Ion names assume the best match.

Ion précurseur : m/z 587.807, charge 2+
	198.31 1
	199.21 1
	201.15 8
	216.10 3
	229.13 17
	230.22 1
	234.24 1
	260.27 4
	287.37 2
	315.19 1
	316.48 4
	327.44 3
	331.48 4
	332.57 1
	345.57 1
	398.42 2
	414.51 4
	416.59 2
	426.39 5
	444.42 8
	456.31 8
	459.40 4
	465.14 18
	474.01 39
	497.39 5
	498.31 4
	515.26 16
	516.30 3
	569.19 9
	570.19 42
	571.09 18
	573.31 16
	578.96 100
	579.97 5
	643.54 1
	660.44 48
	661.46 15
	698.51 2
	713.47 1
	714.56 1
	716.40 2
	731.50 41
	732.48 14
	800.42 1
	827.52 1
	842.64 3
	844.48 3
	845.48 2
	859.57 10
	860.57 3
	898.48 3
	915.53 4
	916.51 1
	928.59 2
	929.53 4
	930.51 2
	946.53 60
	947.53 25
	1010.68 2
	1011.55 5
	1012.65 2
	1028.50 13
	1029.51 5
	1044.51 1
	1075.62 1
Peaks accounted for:
a2: 201.15
b2: 229.13
y2: 260.27
y4: 459.40
y9++: 474.01
b5-H2O: 497.39
b5: 515.26
b5 isotope: 516.30
y5: 573.31
parent-H2O++: 578.96
y6: 660.44
y6 isotope: 661.46
b7: 716.40
y7: 731.50
y7 isotope: 732.48
b8: 844.48
b8 isotope: 845.48
y8: 859.57
y8 isotope: 860.57
b9-NH3: 898.48
b9: 915.53
b9 isotope: 916.51
y9-NH3: 929.53
y9-NH3 isotope: 930.51
y9: 946.53
y9 isotope: 947.53
b10-NH3: 1011.55
b10-NH3 isotope: 1012.65
b10: 1028.50
b10 isotope: 1029.51
Best candidate: VESQASNQALK
Estimated confidence: near certain, 99%
Mods: none
Theoretical neutral mass: 1173.5990 Da
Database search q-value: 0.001
From protein: Sll1757 protein (sll1757, P73652)
Protein positions: 241-251
Species: Synechocystis sp.
Order not shown by the fragments: V1-E2

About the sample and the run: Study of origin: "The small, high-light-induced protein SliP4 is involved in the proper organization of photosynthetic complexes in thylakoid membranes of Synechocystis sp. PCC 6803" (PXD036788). organism=Synechocystis sp. PCC 6803. The protein sample was treated with trypsin for digestion. The experiment used LTQ Orbitrap Velos as its mass spectrometer. Expect fragment mass errors of up to 0.5 m/z.